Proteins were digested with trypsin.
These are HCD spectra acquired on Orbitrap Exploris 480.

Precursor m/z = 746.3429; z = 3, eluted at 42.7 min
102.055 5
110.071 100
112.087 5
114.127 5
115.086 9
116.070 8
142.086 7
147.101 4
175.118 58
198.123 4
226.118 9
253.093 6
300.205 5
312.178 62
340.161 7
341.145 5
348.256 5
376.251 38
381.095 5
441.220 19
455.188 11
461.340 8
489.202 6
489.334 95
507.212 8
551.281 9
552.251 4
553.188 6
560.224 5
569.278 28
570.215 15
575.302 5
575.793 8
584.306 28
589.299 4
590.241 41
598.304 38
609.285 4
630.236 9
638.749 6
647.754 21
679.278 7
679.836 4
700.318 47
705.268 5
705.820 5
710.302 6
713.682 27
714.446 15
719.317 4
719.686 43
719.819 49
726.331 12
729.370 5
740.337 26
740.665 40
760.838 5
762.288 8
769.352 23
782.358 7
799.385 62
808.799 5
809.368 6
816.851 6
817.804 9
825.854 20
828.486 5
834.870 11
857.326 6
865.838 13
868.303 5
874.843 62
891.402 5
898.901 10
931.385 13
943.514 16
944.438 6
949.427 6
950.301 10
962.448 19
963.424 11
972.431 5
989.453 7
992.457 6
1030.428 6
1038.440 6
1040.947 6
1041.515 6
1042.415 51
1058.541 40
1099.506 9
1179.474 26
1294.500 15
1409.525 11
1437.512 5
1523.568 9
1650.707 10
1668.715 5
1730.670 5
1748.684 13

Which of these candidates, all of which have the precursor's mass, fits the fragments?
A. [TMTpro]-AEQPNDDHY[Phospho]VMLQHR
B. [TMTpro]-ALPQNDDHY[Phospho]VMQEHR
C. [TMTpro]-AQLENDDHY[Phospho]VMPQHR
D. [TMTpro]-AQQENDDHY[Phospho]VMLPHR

B: [TMTpro]-ALPQNDDHY[Phospho]VMQEHR.

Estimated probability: 0.99
What each peak is: 175.118 -> y1, 312.178 -> y2, 441.220 -> y3, 569.278 -> y4, 700.318 -> y5, 799.385 -> y6, 1042.415 -> y7, 1179.474 -> y8, 590.241 -> y8²⁺, 1294.500 -> y9, 647.754 -> y9²⁺, 1409.525 -> y10, 705.268 -> y10²⁺, 1523.568 -> y11, 762.288 -> y11²⁺, 1748.684 -> y13, 874.843 -> y13²⁺, 931.385 -> y14²⁺, 376.251 -> b1, 489.334 -> b2, 714.446 -> b4, 828.486 -> b5, 943.514 -> b6, 1058.541 -> b7, 598.304 -> b8²⁺, 719.819 -> b9²⁺, 769.352 -> b10²⁺, 834.870 -> b11²⁺, 898.901 -> b12²⁺, 963.424 -> b13²⁺, 552.251 -> y4-NH3, 782.358 -> y6-NH3, 638.749 -> y9-H2O²⁺, 817.804 -> y12-NH3²⁺, 1730.670 -> y13-H2O, 865.838 -> y13-H2O²⁺, 1041.515 -> b7-NH3, 589.299 -> b8-H2O²⁺, 760.838 -> b10-NH3²⁺, 348.256 -> a1, 461.340 -> a2, 713.682 -> precursor-H3PO4³⁺, 740.337 -> precursor-H2O³⁺, 740.665 -> precursor-NH3³⁺, 198.123 -> int. PQ-CO, 226.118 -> int. PQ, 253.093 -> int. DH, 340.161 -> int. PQN, 381.095 -> int. HY[Phospho], 455.188 -> int. PQND, 570.215 -> int. PQNDD, 102.055 -> Imm-E, 110.071 -> Imm-H, 112.087 -> Imm-R-NH3